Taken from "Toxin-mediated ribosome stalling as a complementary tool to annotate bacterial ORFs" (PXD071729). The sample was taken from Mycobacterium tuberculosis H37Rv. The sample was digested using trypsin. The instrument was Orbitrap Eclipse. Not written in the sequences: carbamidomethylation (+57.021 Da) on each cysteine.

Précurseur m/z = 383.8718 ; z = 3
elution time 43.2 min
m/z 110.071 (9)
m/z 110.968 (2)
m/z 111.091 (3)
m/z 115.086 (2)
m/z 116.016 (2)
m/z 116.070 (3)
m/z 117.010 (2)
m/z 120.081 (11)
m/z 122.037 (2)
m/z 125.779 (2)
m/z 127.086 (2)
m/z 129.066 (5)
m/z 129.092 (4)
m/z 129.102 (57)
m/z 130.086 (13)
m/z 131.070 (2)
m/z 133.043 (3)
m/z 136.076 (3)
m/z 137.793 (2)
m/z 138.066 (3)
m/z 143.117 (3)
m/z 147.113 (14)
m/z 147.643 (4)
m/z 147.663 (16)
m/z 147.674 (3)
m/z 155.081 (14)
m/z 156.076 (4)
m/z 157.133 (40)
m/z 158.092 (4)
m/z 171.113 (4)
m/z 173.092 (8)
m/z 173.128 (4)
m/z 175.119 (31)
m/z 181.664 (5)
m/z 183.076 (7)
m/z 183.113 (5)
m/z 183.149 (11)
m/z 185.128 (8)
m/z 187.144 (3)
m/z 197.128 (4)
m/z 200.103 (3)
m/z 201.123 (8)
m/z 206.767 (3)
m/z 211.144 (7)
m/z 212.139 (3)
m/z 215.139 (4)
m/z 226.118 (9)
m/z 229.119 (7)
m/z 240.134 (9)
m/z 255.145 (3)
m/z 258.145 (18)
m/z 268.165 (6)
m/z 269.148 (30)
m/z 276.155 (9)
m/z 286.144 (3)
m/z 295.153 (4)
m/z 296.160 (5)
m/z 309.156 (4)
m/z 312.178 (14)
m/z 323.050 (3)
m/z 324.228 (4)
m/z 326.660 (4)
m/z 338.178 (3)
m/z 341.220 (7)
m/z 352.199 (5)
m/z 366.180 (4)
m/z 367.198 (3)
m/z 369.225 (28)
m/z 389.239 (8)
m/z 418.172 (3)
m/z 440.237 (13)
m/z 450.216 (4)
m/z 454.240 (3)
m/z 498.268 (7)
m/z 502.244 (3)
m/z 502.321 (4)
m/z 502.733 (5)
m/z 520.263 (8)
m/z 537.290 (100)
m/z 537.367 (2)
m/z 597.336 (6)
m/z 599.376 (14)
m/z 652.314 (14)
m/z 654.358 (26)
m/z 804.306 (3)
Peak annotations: 175.119: y1 | 312.178: y2 | 440.237: y3 | 537.290: y4 | 269.148: y4++ | 652.314: y5 | 326.660: y5++ | 158.092: y1-NH3 | 295.153: y2-NH3 | 520.263: y4-NH3 | 183.076: b2-H2O | 296.160: b3-H2O | 367.198: b4-H2O | 173.092: a2 | 110.071: Imm-H
Interpretation: EAIAIDPQHR
Probability correct: 99%
Not ruled out: none
Mods: none
Calculated monoisotopic mass: 1148.5938 Da
Precursor error: -0.2 ppm
Cleavages seen: 5 of 9
Precursor neutral mass: 1148.594 Da